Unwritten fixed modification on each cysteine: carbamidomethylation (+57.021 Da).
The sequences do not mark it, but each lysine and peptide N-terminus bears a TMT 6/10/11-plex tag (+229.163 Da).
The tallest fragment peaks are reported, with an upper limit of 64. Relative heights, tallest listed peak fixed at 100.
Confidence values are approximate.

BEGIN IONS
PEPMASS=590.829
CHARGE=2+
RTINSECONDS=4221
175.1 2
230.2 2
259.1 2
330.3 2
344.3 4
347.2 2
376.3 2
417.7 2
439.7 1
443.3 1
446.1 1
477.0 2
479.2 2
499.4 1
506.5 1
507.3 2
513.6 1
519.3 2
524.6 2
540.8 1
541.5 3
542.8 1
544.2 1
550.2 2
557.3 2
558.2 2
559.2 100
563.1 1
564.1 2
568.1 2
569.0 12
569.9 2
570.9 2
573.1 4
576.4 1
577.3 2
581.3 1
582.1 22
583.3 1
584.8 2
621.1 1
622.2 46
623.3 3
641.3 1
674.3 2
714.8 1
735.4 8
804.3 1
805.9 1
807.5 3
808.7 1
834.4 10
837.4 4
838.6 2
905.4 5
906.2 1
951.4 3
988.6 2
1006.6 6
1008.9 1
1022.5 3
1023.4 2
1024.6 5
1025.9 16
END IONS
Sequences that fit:
#1 NYDLVATR - almost certain
Calculated monoisotopic mass: 1179.6451 Da | Bonds covered: 7 of 7 | Source protein: Ankyrin repeat protein (PAPYR_10338, A0ABQ8U654) | Residues: 1343-1350 | Precursor neutral mass: 1179.643 Da | Specificity: one end was not made by the enzyme | Order taken from the database: none
Fragment matches: y1 175.1, y2-17 259.1, y3-17 330.3, b1 344.3, b2 507.3, y5 559.2, precursor-18(2+) 582.1, b3 622.2, b3 M+1 623.3, y6 674.3, b4 735.4, b5 834.4, y7 837.4, b6 905.4, b6 M+1 906.2, b7 1006.6

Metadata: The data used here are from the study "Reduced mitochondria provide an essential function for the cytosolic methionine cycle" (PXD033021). Species sampled: Paratrimastix pyriformis. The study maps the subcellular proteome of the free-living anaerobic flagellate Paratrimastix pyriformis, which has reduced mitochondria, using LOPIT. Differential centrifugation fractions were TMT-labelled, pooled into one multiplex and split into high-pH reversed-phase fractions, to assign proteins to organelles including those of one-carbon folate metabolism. Sample conditions: material: cells; tmt channels: differential centrifugation subcellular fractions (LOPIT). Enzymatic digestion was performed using trypsin. The instrument in this experiment was Orbitrap Fusion; ions were fragmented by CID. Fragments were measured at unit resolution, so match them within 0.5 m/z.